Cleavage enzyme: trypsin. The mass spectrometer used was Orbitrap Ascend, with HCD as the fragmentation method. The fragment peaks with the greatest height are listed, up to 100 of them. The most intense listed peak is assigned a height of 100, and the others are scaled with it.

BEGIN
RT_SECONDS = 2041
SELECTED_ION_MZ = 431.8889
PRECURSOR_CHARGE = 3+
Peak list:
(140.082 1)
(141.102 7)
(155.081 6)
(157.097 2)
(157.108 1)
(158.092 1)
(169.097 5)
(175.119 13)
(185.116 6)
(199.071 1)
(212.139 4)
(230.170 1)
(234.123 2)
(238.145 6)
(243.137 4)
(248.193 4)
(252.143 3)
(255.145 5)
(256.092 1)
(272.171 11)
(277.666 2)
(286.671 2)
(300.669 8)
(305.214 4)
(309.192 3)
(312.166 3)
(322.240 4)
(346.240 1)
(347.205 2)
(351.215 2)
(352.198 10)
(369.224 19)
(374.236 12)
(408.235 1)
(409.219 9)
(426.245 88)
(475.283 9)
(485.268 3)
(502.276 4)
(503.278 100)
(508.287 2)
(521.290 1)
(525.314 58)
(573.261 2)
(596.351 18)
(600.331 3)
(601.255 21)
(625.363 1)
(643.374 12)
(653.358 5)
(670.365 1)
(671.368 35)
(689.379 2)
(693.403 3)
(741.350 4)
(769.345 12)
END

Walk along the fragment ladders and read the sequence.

Charge 3+ and m/z 431.8889 put the neutral mass of the precursor at 1292.645 Da.

y ions read from the C-terminal end; the starting point is water plus a proton (19.018):
y1 175.119: +156.101 = R
y2 272.171: +97.052 = P
y3 369.224: +97.053 = P
y4 426.245: +57.021 = G
y5 525.314: +99.069 = V
y6 596.351: +71.037 = A
y7 693.403: +97.052 = P
Intact peptide (MH+) less the final y ion: 600.25 = an unassigned stretch

For the b series, read from the N-terminus and start from a proton (1.007):
b ion 601.255: +600.248 = an unassigned stretch
b ion 769.345: +168.090 = possibly A + P

Together the steps give {600.248}PAVGPPR, with each open stretch written as its mass.

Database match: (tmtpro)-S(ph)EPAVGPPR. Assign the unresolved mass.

600.248 = (tmtpro)-S(ph)E (calculated 600.248)
Total: 1292.645 Da calculated, 1292.645 Da from the precursor.

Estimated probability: 99%
Peak assignments: b2-98 at 503.278, y4 at 426.245, y5 at 525.314, b4-98 at 671.368, b2 at 601.255, y3 at 369.224, y6 at 596.351, y1 at 175.119, b4 at 769.345, y2 at 272.171, y3-17 at 352.198, y4-17 at 409.219, int(PA-28) at 141.102, y3(2+) at 185.116, int(GP) at 155.081, y2-17 at 255.145, int(PA) at 169.097, whole tag at 305.214, a4 at 741.350, b3-98 at 600.331, y7 at 693.403, a2 at 573.261, int(VG) at 157.097, y3-18 at 351.215, y7(2+) at 347.205, y5-17 at 508.287, y1-17 at 158.092, y1-18 at 157.108, y4-18 at 408.235